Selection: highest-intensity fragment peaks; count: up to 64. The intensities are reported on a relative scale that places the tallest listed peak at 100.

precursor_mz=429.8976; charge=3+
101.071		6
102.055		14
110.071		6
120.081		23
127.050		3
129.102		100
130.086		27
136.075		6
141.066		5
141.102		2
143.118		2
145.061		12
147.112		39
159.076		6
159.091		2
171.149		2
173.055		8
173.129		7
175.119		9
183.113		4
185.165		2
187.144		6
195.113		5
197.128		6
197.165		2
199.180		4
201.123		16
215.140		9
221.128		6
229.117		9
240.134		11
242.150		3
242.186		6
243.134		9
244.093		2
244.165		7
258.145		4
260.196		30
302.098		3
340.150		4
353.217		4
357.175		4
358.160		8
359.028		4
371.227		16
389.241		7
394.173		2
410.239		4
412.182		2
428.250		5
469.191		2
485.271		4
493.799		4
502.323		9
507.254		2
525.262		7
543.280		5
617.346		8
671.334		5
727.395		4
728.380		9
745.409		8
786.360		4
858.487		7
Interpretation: N(+0.98)GEKLQDLELK [very high, 99%]
Monoisotopic mass: 1286.6718 Da | Precursor mass error: -0.6 ppm | Backbone bonds with an ion: 9 of 10 | Source protein: Vigilin (HDLBP, Q00341) | Species: Homo sapiens | Observed mass: 1286.671 Da
Identified fragments:
101.07: immonium Q
102.06: immonium E
129.10: y1-H2O
130.09: y1-NH3
145.06: a2
147.11: y1
173.06: b2
242.19: y2-H2O
260.20: y2
302.10: b3
340.15: int. DLE-H2O
357.18: int. LQD
358.16: int. DLE
371.23: y3-H2O
389.24: y3
412.18: b4-H2O
428.25: int. GEKL
485.27: int. KLQD
493.80: y8(2+)
502.32: y4
525.26: b5-H2O
543.28: b5
617.35: y5
671.33: b6
727.40: y6-H2O
728.38: y6-NH3
745.41: y6
786.36: b7
858.49: y7

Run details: Taxon: Homo sapiens. Recorded for this sample: strain: HUVEC (primary human umbilical vein endothelial cells); material: endothelial cells; treatment: interleukin 1-beta; extract: nuclear protein fraction; method: label-free DDA, Q Exactive. Proteolysis: trypsin. Fragmentation by HCD.